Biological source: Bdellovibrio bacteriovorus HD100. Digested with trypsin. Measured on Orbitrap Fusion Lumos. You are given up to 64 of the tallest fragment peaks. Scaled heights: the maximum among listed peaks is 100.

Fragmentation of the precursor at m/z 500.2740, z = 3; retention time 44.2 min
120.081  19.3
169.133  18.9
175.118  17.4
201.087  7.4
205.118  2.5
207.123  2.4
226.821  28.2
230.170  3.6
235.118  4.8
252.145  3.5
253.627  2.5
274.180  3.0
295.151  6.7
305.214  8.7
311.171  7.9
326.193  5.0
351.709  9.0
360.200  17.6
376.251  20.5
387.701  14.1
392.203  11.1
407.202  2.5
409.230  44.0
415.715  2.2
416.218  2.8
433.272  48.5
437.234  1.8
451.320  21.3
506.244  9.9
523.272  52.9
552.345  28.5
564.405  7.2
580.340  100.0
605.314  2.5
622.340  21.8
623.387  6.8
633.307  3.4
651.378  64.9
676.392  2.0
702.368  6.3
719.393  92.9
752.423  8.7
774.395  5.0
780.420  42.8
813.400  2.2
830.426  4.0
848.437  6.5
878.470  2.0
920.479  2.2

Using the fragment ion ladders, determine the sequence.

Neutral precursor mass: 1497.800 Da, from m/z 500.2740 at charge 3+.

y ions, from the C-terminus, starting at water plus a proton (19.018):
y1 175.118: +156.100 = R
y3 409.230: +234.112 = a gap (could be A + Y, or F + S, or H + P, in either order)
y4 523.272: +114.042 = N
y5 622.340: +99.068 = V
y6 719.393: +97.053 = P
y7 848.437: +129.044 = E
From the final y ion to the whole peptide (MH+): 650.37 = an unread stretch

b ions: N-terminus first, starting mass one proton (1.007):
b1 376.251: +375.244 = A with the terminal +304.21
b2 433.272: +57.021 = G
b3 580.340: +147.068 = F
b4 651.378: +71.038 = A
b5 780.420: +129.042 = E

What the steps support is [TMTpro]-AGFAEPVN{234.112}R; they leave the rest open.

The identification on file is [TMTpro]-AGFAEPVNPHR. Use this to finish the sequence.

Gap 234.112 -> PH (234.112)
The peptide's calculated mass is 1497.801 Da.

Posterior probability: 0.99
Explained peaks: 120.081 immonium F, 175.118 y1, 201.087 internal AE, 205.118 y3 2+, 207.123 internal PH-CO, 235.118 internal PH, 253.627 y4-NH3 2+, 295.151 y2-NH3, 305.214 intact tag, 311.171 internal PVN, 360.200 y6 2+, 376.251 b1, 392.203 y3-NH3, 409.230 y3, 415.715 y7-H2O 2+, 433.272 b2, 506.244 y4-NH3, 523.272 y4, 552.345 a3, 580.340 b3, 605.314 y5-NH3, 622.340 y5, 623.387 a4, 651.378 b4, 702.368 y6-NH3, 719.393 y6, 752.423 a5, 780.420 b5, 830.426 y7-H2O, 848.437 y7